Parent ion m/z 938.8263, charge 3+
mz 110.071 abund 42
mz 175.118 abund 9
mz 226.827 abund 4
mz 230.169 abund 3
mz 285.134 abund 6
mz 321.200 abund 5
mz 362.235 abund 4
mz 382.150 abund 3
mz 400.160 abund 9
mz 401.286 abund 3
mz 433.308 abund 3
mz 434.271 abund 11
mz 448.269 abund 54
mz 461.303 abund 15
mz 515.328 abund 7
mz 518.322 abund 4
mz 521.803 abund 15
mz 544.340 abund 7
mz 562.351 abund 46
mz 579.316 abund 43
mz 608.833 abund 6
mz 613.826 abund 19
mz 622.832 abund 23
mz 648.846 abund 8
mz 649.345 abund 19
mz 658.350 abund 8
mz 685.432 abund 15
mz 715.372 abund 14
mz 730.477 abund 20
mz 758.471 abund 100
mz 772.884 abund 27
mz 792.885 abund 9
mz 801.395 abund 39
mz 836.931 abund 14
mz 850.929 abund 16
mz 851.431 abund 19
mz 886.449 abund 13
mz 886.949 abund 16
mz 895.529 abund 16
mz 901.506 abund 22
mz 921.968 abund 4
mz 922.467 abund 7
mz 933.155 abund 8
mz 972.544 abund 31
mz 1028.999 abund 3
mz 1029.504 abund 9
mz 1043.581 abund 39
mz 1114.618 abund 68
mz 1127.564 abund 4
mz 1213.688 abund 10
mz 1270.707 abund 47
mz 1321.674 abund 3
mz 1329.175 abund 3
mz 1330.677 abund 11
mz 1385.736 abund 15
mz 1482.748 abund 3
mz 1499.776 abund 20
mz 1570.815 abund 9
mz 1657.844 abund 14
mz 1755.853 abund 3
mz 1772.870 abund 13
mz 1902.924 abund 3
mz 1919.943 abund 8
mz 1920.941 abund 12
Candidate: (+304.21)-GVTPVHFDSANDGVAAASEAVNLLR, probability 99%
Modified residues: a TMTpro tag on the N-terminus | Chemical formula: C116[13C]7H197N33[15N]2O40 | Error: -2.2 ppm | Intensity explained: 92% | Backbone bonds with an ion: 20 of 24 | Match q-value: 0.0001
Peak assignments:
m/z 175.12: y1
m/z 401.29: y3
m/z 515.33: y4
m/z 685.43: y6
m/z 901.51: y8
m/z 972.54: y9
m/z 1043.58: y10
m/z 1114.62: y11
m/z 1213.69: y12
m/z 1270.71: y13
m/z 1385.74: y14
m/z 1499.78: y15
m/z 1570.82: y16
m/z 1657.84: y17
m/z 1772.87: y18
m/z 1919.94: y19
m/z 1029.00: y20²⁺
m/z 362.24: b1
m/z 461.30: b2
m/z 562.35: b3
m/z 758.47: b5
m/z 895.53: b6
m/z 448.27: b6²⁺
m/z 521.80: b7²⁺
m/z 579.32: b8²⁺
m/z 622.83: b9²⁺
m/z 658.35: b10²⁺
m/z 715.37: b11²⁺
m/z 772.88: b12²⁺
m/z 801.40: b13²⁺
m/z 850.93: b14²⁺
m/z 886.45: b15²⁺
m/z 921.97: b16²⁺
m/z 1482.75: y15-NH3
m/z 1755.85: y18-NH3
m/z 1902.92: y19-NH3
m/z 544.34: b3-H2O
m/z 613.83: b9-H2O²⁺
m/z 649.35: b10-H2O²⁺
m/z 792.89: b13-NH3²⁺
m/z 433.31: a2
m/z 730.48: a5
m/z 933.16: p-NH3³⁺
m/z 285.13: int HF
m/z 400.16: int HFD
m/z 110.07: Imm-H
m/z 851.43: b14²⁺ isotope
m/z 886.95: b15²⁺ isotope
m/z 922.47: b16²⁺ isotope
m/z 1920.94: y19 isotope

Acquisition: Digestion was done with trypsin. Analysis was carried out on Orbitrap Fusion Lumos.